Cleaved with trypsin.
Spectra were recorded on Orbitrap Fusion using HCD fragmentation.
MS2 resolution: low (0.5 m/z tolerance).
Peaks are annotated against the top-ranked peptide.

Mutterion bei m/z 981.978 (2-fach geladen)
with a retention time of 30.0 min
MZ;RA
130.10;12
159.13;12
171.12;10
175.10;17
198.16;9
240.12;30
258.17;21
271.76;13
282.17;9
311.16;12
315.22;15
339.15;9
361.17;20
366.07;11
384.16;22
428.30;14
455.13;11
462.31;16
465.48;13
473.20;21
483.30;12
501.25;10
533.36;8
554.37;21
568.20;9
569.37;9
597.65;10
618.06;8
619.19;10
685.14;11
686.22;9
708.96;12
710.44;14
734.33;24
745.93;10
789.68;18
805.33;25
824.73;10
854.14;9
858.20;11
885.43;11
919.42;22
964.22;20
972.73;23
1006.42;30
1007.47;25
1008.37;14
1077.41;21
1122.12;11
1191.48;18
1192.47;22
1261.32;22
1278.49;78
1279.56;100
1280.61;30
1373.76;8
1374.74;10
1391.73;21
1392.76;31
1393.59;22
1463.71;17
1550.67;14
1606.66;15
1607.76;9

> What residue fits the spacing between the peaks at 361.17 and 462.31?
Delta = 101.14; match: threonine (T) (residue mass 101.05).

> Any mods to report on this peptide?
No modification to report.

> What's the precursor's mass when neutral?
The expression (m/z − 1.00728) × 2 evaluates to 1961.941 Da.

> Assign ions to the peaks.
175.10 = y1 +R, 361.17 = y3 +GE, 462.31 = y4 +T, 533.36 = y5 +A, 734.33 = y7 +SN, 805.33 = y8 +A, 919.42 = y9 +N, 1006.42 = y10 +S, 1077.41 = y11 +A, 1191.48 = y12 +N, 1278.49 = y13 +S, 1391.73 = y14 +I, 1606.66 = y17 +GSA, 171.12 = b2 +VA, 258.17 = b3 +S, 501.25 = b6 +VGS, 240.12 = b3-H2O, 339.15 = b4-H2O, 483.30 = b6-H2O, 554.37 = b7-H2O, 473.20 = a6, 1007.47 = y10 iso1, 1607.76 = y17 iso1

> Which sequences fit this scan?
VASVGSAISNASNASNATGER
Estimated probability: 99%

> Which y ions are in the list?
y1, y3, y4, y5, y7, y8, y9, y10, y11, y12, y13, y14 and y17.

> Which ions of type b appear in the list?
b2, b3 and b6.

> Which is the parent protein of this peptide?
E3 ubiquitin-protein ligase MIB1 (mib1.S, A0A1L8FST7), residues 400 to 420.

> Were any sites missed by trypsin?
The peptide contains none.